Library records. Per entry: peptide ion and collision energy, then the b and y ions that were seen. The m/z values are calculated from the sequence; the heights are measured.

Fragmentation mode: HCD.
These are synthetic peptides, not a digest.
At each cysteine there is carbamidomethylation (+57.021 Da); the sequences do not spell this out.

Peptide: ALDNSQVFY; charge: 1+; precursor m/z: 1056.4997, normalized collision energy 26
> 985.463 1 <y8>
> 875.426 26 <b8>
> 872.378 2 <y7>
> 757.352 1 <y6>
> 728.357 100 <b7>
> 643.309 3 <y5>
> 629.289 59 <b6>
> 556.277 11 <y4>
> 501.230 25 <b5>
> 428.218 4 <y3>
> 414.198 16 <b4>
> 329.150 8 <y2>
> 300.155 5 <b3>
> 185.128 5 <b2>

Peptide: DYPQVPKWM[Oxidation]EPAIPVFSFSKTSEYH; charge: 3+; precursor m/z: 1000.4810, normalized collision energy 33
> 1458.672 6 <b12>
> 1428.679 39 <y12>
> 1290.582 10 <b10>
> 1232.558 25 <y10>
> 1199.083 11 <y20^2+>
> 1086.509 14 <y18^2+>
> 1085.490 21 <y9>
> 1001.493 10 <b17^2+>
> 998.458 16 <y8>
> 851.389 31 <y7>
> 828.425 7 <b7>
> 786.382 5 <b13^2+>
> 771.385 7 <y13^2+>
> 764.357 13 <y6>
> 714.843 86 <y12^2+>
> 694.321 4 <b11^2+>
> 666.317 8 <y11^2+>
> 636.262 18 <y5>
> 616.783 33 <y10^2+>
> 603.277 34 <b5>
> 543.249 8 <y9^2+>
> 535.215 12 <y4>
> 504.209 30 <b4>
> 499.733 5 <y8^2+>
> 448.183 8 <y3>
> 426.198 4 <y7^2+>
> 376.150 7 <b3>
> 319.140 37 <y2>
> 279.098 14 <b2>
> 156.077 100 <y1>

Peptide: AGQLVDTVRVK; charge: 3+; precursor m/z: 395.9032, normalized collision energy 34
> 929.578 14 <y8>
> 816.494 42 <y7>
> 717.425 100 <y6>
> 602.398 46 <y5>
> 557.833 3 <y10^2+>
> 529.322 2 <y9^2+>
> 501.351 17 <y4>
> 465.293 10 <y8^2+>
> 408.751 21 <y7^2+>
> 402.282 12 <y3>
> 370.208 2 <b4>
> 359.216 15 <y6^2+>
> 301.703 17 <y5^2+>
> 257.124 14 <b3>
> 246.181 3 <y2>
> 147.113 15 <y1>
> 129.066 30 <b2>

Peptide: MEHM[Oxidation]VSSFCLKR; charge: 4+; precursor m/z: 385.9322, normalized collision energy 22
> 897.461 3 <y7>
> 810.429 2 <y6>
> 723.397 4 <y5>
> 644.253 2 <b5>
> 640.816 2 <y10^2+>
> 576.329 15 <y4>
> 572.286 18 <y9^2+>
> 545.185 5 <b4>
> 498.768 16 <y8^2+>
> 470.560 54 <y11^3+>
> 449.234 100 <y7^2+>
> 427.546 19 <y10^3+>
> 416.298 10 <y3>
> 405.718 39 <y6^2+>
> 398.149 10 <b3>
> 381.860 6 <y9^3+>
> 362.202 13 <y5^2+>
> 303.214 5 <y2>
> 288.668 4 <y4^2+>
> 273.096 5 <b4^2+>
> 261.090 2 <b2>
> 175.119 8 <y1>

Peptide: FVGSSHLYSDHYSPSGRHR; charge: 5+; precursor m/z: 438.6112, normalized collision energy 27
> 731.335 13 <y12^2+>
> 649.803 10 <y11^2+>
> 648.302 29 <y17^3+>
> 600.284 22 <y15^3+>
> 571.273 33 <y14^3+>
> 548.773 20 <y9^2+>
> 525.587 36 <y13^3+>
> 487.892 35 <y12^3+>
> 480.244 55 <y8^2+>
> 446.222 8 <b8^2+>
> 410.856 17 <b11^3+>
> 398.712 34 <y7^2+>
> 366.185 30 <y9^3+>
> 355.196 11 <y6^2+>
> 304.166 25 <b3>
> 266.144 35 <y7^3+>
> 247.144 16 <b2>
> 175.119 100 <y1>

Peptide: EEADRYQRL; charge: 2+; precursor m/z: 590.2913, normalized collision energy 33
> 579.325 37 <y4>
> 525.770 50 <y8^2+>
> 524.744 98 <b8^2+>
> 461.249 59 <y7^2+>
> 425.730 14 <y6^2+>
> 368.217 100 <y5^2+>
> 288.203 11 <y2>
> 259.092 22 <b2>

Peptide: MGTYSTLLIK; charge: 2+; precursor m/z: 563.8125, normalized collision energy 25
> 995.577 100 <y9>
> 980.512 2 <b9>
> 938.556 44 <y8>
> 867.428 3 <b8>
> 837.508 73 <y7>
> 754.344 1 <b7>
> 674.445 94 <y6>
> 641.260 1 <b6>
> 587.413 20 <y5>
> 540.212 2 <b5>
> 498.292 3 <y9^2+>
> 486.365 6 <y4>
> 469.781 20 <y8^2+>
> 453.180 4 <b4>
> 419.258 6 <y7^2+>
> 373.281 12 <y3>
> 290.117 51 <b3>
> 260.197 17 <y2>
> 189.069 51 <b2>
> 147.113 26 <y1>

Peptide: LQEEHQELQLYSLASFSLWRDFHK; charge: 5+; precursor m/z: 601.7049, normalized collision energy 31
> 1248.622 11 <b10>
> 1235.632 5 <y9>
> 1135.538 32 <b9>
> 1088.564 18 <y8>
> 1007.479 36 <b8>
> 964.475 7 <y23^3+>
> 894.395 38 <b7>
> 888.448 12 <y6>
> 878.944 18 <y14^2+>
> 820.417 7 <b20^3+>
> 806.404 6 <b13^2+>
> 797.412 75 <y13^2+>
> 765.353 11 <b6>
> 753.896 30 <y12^2+>
> 747.388 6 <y18^3+>
> 702.368 15 <y5>
> 697.354 100 <y11^2+>
> 661.836 72 <y10^2+>
> 637.294 7 <b5>
> 624.815 28 <b10^2+>
> 618.320 26 <y9^2+>
> 568.273 79 <b9^2+>
> 546.267 8 <y4>
> 544.785 18 <y8^2+>
> 504.243 32 <b8^2+>
> 501.269 9 <y7^2+>
> 500.235 7 <b4>
> 447.701 20 <b7^2+>
> 431.240 16 <y3>
> 371.193 7 <b3>
> 284.172 15 <y2>
> 242.150 38 <b2>
> 147.113 27 <y1>